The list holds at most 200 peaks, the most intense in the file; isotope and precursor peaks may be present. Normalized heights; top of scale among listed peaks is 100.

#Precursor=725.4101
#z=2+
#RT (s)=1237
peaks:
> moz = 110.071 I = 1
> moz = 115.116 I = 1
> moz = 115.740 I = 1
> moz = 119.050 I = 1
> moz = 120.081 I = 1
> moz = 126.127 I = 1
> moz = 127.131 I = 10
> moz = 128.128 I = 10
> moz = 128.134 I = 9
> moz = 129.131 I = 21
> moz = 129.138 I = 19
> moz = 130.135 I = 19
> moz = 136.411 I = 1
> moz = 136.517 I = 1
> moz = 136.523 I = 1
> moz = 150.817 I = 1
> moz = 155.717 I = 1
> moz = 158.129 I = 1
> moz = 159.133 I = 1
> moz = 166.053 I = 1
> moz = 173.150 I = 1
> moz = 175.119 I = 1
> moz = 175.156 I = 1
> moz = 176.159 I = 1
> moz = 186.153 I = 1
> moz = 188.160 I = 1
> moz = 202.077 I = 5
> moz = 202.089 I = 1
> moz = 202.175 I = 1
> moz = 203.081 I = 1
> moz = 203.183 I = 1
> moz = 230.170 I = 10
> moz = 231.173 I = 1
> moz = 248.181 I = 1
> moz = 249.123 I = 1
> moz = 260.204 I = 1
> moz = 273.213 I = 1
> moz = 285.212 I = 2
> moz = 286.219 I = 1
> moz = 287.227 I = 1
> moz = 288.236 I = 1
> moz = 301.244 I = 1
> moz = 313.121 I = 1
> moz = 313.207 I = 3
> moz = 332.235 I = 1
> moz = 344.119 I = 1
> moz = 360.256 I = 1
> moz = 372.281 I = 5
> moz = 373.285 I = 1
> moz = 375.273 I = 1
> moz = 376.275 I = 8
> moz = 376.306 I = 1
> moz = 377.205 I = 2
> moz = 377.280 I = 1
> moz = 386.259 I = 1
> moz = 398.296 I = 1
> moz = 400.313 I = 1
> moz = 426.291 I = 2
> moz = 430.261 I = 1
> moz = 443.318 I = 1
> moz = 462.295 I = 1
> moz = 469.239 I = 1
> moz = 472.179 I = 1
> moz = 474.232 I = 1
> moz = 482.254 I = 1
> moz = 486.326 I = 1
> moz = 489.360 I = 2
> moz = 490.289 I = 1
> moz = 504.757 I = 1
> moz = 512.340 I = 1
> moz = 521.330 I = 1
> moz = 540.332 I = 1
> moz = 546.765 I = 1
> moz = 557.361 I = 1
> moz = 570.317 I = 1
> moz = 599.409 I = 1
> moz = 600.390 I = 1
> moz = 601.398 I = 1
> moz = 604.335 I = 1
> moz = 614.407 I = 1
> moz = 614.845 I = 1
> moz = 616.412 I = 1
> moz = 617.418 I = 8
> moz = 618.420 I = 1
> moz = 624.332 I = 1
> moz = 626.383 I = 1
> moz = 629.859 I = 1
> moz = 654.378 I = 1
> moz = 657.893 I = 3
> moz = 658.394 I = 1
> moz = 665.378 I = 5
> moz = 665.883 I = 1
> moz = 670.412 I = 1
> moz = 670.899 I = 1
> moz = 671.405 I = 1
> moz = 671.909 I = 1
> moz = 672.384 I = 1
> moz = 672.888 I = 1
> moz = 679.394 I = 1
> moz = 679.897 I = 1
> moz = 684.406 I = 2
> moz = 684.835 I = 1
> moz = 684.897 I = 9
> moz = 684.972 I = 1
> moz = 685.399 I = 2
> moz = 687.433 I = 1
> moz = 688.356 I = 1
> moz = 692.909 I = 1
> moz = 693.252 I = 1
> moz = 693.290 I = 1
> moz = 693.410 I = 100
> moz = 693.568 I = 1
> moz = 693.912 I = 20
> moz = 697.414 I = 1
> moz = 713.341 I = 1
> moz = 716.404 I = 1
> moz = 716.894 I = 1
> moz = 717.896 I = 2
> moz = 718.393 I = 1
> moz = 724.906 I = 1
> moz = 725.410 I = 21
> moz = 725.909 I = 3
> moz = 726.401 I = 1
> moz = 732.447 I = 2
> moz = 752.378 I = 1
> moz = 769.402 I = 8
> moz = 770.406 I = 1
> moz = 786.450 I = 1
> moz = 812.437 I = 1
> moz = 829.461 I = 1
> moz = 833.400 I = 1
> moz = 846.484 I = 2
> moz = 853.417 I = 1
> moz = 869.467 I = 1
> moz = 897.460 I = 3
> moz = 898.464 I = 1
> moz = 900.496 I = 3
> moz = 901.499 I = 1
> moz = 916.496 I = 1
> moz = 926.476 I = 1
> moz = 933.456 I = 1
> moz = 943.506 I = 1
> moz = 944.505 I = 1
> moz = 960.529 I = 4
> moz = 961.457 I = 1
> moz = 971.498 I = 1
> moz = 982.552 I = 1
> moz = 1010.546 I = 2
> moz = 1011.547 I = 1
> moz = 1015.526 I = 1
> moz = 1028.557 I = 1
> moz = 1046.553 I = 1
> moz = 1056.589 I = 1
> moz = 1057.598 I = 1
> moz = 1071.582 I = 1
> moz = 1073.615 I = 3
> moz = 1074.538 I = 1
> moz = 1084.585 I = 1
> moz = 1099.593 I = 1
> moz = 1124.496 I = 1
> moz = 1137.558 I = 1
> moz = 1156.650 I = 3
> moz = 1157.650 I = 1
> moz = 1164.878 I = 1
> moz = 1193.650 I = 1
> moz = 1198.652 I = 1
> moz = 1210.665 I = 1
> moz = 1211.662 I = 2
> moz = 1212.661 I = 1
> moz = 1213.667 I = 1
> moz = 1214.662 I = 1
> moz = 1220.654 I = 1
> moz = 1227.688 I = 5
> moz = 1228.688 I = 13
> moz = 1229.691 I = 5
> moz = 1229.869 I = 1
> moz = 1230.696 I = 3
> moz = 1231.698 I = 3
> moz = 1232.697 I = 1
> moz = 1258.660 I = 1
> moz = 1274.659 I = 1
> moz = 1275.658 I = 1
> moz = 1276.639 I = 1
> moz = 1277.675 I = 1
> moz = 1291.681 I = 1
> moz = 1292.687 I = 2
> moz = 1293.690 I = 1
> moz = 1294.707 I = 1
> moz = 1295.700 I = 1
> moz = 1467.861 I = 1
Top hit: [+229.1629]-M[+15.9949]INNDQIK[+229.1629] 0.90
Chemical formula: C56[13C]8H110N14[15N]2O19S
Precursor error: -0.4 ppm
Bonds covered: 7 of 7
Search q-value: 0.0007
Protein: Peptide chain release factor 2 (prfB, A0A5R9PND7)
Residues: 1-8
Annotation:
precursor-CH4SO 2+ 693.410
tag reporter 129.131
precursor 2+ 725.410
precursor-CH4SO 2+ iso1 693.912
tag reporter 129.138
tag reporter 130.135
intact tag 230.170
tag reporter 128.128
tag reporter 127.131
tag reporter 128.134
y3 617.418
b5-CH4SO 769.402
y1 376.275
y6 960.529
precursor 2+ iso1 725.909
y7 1073.615
b6-CH4SO 897.460
b7-CH4SO 1010.546
y2 489.360
b1 377.205
b2-CH4SO 426.291
y5 846.484
y4 732.447
b5 833.400
b3-CH4SO 540.332
y3-NH3 600.390
precursor-NH3 2+ 716.894
b4-CH4SO 654.378
b5-CH4SO iso1 770.406
precursor-H2O 2+ 716.404
b2 490.289
b6 961.457
b7-CH4SO iso1 1011.547
b6-CH4SO iso1 898.464
y7-NH3 1056.589
y3 iso1 618.420
y3-H2O 599.409
b7 1074.538
y6-NH3 943.506
y5-NH3 829.461
intact tag iso1 231.173
a2 462.295
y3-NH3 iso1 601.398
y1 iso1 377.280
y6-NH3 iso1 944.505
b3 604.335
y7-NH3 iso1 1057.598
a7 1046.553
tag reporter 126.127

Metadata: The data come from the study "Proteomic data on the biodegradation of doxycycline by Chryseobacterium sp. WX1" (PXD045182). Sample from Chryseobacterium sp. P567. Experimental condition: strain: WX1; material: cells; time: 24 h; medium: doxycycline degradation medium. The digest was prepared with trypsin. Spectra were acquired by HCD fragmentation; the instrument was Orbitrap Exploris 480.